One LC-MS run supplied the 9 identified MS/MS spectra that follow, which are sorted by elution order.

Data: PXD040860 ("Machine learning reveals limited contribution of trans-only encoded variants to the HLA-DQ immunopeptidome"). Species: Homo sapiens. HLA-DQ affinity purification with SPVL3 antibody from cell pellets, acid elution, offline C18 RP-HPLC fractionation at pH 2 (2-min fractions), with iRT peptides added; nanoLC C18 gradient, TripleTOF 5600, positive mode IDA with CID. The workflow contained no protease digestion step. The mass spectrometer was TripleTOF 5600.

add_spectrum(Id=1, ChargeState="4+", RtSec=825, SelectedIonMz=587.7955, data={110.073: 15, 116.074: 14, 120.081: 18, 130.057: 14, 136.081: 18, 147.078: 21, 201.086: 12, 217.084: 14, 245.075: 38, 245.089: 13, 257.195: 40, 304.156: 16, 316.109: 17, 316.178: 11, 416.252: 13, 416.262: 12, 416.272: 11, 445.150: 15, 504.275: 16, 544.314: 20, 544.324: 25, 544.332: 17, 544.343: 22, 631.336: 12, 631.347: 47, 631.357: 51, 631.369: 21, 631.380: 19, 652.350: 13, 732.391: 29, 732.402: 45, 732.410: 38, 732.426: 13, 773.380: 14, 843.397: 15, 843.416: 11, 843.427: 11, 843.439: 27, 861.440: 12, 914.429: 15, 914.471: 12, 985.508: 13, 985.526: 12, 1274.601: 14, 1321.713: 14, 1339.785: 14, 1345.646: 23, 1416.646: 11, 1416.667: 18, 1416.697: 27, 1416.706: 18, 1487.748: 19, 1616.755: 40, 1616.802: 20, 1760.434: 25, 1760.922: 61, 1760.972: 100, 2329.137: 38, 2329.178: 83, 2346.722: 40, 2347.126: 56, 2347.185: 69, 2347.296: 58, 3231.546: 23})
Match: DEAEKAKAAAM[Oxidation]AAAAAETSQRIQ, probability 0.99
Modifications: oxidation on M11 | Chemical formula: C95H162N30O37S | Precursor error: +3.9 ppm | From protein: NEDD4 family-interacting protein 2 (NDFIP2, Q9NV92) | Position in protein: 187-209
Marked peaks: 147.078 = y1, 217.084 = a2, 245.075 = b2, 316.109 = b3, 316.178 = y5^2, 416.262 = y3, 445.150 = b4, 544.324 = y4, 631.357 = y5, 732.402 = y6, 843.416 = b8, 843.427 = y7-H2O, 861.440 = y7, 914.471 = b9, 985.508 = b10, 1274.601 = b13, 1345.646 = b14, 1416.667 = b15, 1416.697 = y14-H2O, 1487.748 = y15-H2O, 1616.755 = b17

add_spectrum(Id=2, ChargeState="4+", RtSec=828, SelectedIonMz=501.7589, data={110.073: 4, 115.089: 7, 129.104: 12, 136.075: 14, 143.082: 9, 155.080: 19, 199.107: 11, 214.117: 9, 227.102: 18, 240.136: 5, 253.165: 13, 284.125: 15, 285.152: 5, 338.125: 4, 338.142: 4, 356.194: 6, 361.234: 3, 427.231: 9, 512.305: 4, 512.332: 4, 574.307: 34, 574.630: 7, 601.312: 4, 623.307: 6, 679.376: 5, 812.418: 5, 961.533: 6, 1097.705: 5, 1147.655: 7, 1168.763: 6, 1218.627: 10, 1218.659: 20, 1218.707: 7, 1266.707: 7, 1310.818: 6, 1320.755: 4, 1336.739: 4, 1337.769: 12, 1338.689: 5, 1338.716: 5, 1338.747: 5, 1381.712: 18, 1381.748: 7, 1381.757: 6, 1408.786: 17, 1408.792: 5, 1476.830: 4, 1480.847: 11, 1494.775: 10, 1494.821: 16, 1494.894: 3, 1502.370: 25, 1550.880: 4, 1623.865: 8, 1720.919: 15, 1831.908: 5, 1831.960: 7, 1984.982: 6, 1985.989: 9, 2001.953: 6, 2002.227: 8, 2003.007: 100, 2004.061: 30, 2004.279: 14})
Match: GPEPELYASVCAQTRRAR, probability 0.90
Modifications: none | Chemical formula: C84H138N28O27S | Precursor error: +2.9 ppm | From protein: Signaling threshold-regulating transmembrane adapter 1 (SIT1, Q9Y3P8) | Position in protein: 163-180
Marked peaks: 136.075 = imm Y, 155.080 = b2, 284.125 = b3, 574.307 = y10^2, 601.312 = y11-NH3^2, 623.307 = b6, 812.418 = y14^2, 1218.659 = y11, 1381.712 = y12, 1494.775 = y13, 1623.865 = y14, 1720.919 = y15, 1831.908 = y16-H2O

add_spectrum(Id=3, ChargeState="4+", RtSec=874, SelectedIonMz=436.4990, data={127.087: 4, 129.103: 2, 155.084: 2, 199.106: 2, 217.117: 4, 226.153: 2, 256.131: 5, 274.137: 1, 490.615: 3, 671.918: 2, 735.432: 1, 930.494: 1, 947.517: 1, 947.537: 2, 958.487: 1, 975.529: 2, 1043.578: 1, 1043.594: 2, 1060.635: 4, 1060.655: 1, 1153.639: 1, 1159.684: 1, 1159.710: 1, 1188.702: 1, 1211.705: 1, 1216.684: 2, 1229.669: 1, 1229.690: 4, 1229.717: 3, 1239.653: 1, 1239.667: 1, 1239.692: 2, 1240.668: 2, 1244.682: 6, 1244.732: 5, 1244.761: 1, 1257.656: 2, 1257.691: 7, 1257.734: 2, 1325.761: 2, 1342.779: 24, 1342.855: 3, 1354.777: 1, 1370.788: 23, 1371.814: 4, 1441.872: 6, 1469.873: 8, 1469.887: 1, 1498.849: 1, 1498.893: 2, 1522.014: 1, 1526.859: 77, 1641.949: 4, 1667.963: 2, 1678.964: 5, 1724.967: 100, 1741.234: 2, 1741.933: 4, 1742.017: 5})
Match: GPKPLFRRMSSLVGPT, probability 0.90
Modifications: none | Chemical formula: C78H131N23O20S | Precursor error: +0.4 ppm | From protein: B-lymphocyte antigen CD20 (MS4A1, P11836) | Position in protein: 26-41
Marked peaks: 127.087 = a2, 155.084 = b2, 199.106 = y2-H2O, 217.117 = y2, 256.131 = y3-H2O, 274.137 = y3, 490.615 = b13^3, 735.432 = b13^2, 1153.639 = b10-NH3, 1229.690 = a11, 1239.667 = b11-H2O, 1240.668 = b11-NH3, 1257.691 = b11, 1342.779 = a12, 1370.788 = b12, 1526.859 = b14, 1667.963 = y15-H2O

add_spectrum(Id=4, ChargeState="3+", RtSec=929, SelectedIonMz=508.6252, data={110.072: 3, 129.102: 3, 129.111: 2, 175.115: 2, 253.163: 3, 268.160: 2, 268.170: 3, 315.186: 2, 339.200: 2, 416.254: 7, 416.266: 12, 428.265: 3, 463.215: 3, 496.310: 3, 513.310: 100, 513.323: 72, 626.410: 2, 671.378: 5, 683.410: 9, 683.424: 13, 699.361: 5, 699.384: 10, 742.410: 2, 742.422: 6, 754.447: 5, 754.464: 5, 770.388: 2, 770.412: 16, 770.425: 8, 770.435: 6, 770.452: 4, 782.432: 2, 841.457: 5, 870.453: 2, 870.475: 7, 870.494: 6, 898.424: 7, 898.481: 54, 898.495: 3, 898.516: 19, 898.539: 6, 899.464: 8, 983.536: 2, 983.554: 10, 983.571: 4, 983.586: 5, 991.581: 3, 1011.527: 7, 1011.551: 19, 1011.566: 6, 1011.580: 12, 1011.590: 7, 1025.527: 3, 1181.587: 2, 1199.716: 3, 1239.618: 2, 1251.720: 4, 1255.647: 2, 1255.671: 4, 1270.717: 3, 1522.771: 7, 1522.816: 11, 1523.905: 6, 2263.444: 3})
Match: SALREAAAAGLPGLAR, probability 0.99
Modifications: none | Chemical formula: C65H114N22O20 | Precursor error: -2.8 ppm | From protein: Carboxypeptidase D (CPD, O75976) | Position in protein: 66-81
Marked peaks: 268.170 = int GLP, 416.266 = y4, 428.265 = b4, 513.310 = y5, 626.410 = y6, 683.410 = y14^2, 683.424 = y7, 699.384 = b7, 742.422 = a8, 754.464 = y8, 770.412 = b8, 841.457 = b9, 898.481 = b10, 983.571 = a11, 1011.551 = b11

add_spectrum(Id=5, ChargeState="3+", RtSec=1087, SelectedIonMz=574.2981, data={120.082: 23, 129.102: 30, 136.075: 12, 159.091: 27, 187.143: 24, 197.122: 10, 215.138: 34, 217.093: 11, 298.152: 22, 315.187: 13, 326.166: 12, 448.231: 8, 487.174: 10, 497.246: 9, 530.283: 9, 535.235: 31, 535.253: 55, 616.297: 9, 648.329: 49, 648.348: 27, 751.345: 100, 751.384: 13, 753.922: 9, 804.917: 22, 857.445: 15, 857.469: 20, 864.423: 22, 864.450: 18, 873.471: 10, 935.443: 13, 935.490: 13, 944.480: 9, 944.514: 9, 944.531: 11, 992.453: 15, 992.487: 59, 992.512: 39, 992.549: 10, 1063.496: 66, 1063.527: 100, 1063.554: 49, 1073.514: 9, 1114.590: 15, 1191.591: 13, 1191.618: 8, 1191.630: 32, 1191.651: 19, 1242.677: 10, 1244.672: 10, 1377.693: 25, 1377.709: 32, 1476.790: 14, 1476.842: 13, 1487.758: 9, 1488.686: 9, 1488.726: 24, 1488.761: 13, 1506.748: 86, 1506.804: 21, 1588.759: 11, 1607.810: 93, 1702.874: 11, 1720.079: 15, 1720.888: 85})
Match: ITEWKAGALCLSRDTG, probability 0.99
Modifications: none | Chemical formula: C74H121N21O24S | Precursor error: +6.4 ppm | From protein: Alpha-2-macroglobulin (A2M, Q7SIH1) | Position in protein: 764-779
Marked peaks: 159.091 = imm W, 187.143 = a2, 215.138 = b2, 326.166 = b3-H2O, 535.253 = y5, 648.329 = y6, 751.345 = y7, 857.445 = b8, 864.423 = y8, 935.443 = y9, 992.487 = y10, 1063.527 = y11, 1191.618 = y12, 1377.693 = y13, 1488.726 = y14-H2O, 1506.748 = y14, 1607.810 = y15

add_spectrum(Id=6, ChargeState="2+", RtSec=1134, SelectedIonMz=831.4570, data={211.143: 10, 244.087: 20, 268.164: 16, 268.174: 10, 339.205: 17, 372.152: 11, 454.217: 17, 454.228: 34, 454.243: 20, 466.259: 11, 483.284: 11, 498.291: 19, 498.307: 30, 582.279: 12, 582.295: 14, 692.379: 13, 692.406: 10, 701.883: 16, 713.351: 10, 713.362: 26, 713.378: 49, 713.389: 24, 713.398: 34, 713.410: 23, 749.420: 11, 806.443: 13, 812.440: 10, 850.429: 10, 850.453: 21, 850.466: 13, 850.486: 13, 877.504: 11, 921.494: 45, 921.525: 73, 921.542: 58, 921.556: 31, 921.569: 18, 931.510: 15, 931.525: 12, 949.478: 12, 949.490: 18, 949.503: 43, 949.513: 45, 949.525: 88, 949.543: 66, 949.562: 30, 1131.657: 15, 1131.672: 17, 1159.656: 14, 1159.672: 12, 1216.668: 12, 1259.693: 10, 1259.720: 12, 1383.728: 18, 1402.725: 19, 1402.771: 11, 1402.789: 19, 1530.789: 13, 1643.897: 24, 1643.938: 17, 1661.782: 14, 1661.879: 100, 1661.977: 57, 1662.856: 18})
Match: IRLDGHGTVPLGADQI, probability 0.99
Modifications: none | Chemical formula: C72H120N22O23 | Precursor error: +5.9 ppm | From protein: Phospholipid-transporting ATPase IA (ATP8A1, Q9Y2Q0) | Position in protein: 235-250
Marked peaks: 268.164 = int PLG, 372.152 = int GADQ, 454.228 = int PLGAD, 466.259 = b9-H2O^2, 498.307 = b4, 692.379 = b6, 701.883 = b14^2, 713.378 = y7, 749.420 = b7, 812.440 = y8, 850.453 = b8, 921.525 = a9, 931.510 = b9-H2O, 949.525 = b9, 1131.657 = a11, 1159.656 = b11, 1216.668 = b12, 1402.725 = b14, 1530.789 = b15, 1661.879 = precursor

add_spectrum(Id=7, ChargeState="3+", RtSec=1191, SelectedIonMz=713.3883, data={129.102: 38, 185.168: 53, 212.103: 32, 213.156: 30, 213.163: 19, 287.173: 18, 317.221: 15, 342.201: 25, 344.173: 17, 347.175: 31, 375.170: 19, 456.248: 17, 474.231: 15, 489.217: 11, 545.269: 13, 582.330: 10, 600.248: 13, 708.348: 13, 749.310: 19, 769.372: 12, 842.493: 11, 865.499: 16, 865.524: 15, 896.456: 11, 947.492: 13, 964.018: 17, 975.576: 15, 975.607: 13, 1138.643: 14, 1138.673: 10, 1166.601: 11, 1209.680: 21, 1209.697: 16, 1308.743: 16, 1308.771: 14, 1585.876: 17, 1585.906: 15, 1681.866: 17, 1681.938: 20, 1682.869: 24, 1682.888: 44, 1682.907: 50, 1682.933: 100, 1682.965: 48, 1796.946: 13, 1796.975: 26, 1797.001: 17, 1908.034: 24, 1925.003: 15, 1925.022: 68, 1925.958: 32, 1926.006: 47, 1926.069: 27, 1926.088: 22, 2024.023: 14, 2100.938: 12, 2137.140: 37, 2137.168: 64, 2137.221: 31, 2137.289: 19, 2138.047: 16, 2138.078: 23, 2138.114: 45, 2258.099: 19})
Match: LVENPGGYVAYSKAATVTGKL, probability 0.90
Modifications: none | Chemical formula: C97H156N24O30 | Precursor error: +0.5 ppm | From protein: Transferrin receptor protein 1 (TFRC, P02786) | Position in protein: 212-232
Marked peaks: 185.168 = a2, 212.103 = int PGG, 213.163 = b2, 287.173 = int SKA, 317.221 = y3, 342.201 = b3, 456.248 = b4, 474.231 = int PGGYV, 545.269 = int PGGYVA, 975.576 = y10, 1138.643 = y11, 1209.680 = y12, 1308.743 = y13, 1585.876 = y16, 1682.907 = y17, 1796.946 = y18, 1926.006 = y19

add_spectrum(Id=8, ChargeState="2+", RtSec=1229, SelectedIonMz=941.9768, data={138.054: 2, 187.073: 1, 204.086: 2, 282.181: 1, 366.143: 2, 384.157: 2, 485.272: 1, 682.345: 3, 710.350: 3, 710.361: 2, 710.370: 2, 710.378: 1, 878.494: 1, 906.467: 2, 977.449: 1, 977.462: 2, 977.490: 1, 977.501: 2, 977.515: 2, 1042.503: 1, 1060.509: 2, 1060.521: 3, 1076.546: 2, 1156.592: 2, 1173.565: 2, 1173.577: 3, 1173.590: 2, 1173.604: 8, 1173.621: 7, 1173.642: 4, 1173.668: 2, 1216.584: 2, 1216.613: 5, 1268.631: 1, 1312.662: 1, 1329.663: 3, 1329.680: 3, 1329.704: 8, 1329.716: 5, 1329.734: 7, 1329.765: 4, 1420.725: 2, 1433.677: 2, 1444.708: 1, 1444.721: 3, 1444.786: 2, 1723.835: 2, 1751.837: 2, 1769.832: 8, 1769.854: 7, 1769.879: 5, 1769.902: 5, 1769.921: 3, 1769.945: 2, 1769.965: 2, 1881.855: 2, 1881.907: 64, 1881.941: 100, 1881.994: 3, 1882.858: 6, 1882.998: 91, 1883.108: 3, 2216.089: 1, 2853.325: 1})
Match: [Gln->pyro-Glu]-QVVEDRPVGGRGFGGAGEL, probability 0.90
Modifications: cyclisation to pyroglutamate on the N-terminus | Chemical formula: C81H127N25O27 | Precursor error: +3.0 ppm | From protein: Golgi membrane protein 1 (GOLM1, Q8NBJ4) | Position in protein: 278-296
Marked peaks: 282.181 = a3, 682.345 = b13-NH3^2, 710.350 = b6, 710.361 = b14-H2O^2, 906.467 = b8, 977.490 = y11, 1076.546 = y12, 1156.592 = y13-NH3, 1173.604 = y13, 1216.613 = b12-NH3, 1312.662 = y14-NH3, 1329.704 = y14, 1420.725 = b14-NH3, 1444.721 = y15, 1751.837 = b18

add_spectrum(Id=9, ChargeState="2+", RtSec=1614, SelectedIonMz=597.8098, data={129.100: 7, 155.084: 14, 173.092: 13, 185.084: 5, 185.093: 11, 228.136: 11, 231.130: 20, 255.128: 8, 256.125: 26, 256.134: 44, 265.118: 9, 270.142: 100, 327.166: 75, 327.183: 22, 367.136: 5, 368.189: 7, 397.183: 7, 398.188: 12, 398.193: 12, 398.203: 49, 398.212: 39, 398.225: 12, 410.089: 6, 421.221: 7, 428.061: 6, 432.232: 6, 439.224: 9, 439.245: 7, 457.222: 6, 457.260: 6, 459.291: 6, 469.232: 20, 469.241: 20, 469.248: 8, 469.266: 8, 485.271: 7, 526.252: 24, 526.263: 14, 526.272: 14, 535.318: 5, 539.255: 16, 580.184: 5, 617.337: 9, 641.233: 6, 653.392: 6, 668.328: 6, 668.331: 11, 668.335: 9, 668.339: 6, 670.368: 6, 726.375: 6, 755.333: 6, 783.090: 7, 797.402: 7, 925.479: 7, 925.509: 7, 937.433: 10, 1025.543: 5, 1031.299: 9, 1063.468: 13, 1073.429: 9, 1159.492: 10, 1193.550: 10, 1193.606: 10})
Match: [Acetyl]-AAAAAAGAASGLPGP, probability 0.99
Modifications: acetylation on the N-terminus | Chemical formula: C51H83N15O18 | Precursor error: +0.8 ppm | From protein: Importin-9 (IPO9, Q96P70) | Position in protein: 2-16
Marked peaks: 173.092 = y2, 185.093 = b2, 228.136 = a3, 256.125 = b3, 270.142 = y3, 327.166 = b4, 398.203 = b5, 469.241 = b6, 526.263 = b7, 668.335 = b9, 726.375 = y9, 797.402 = y10, 925.479 = b12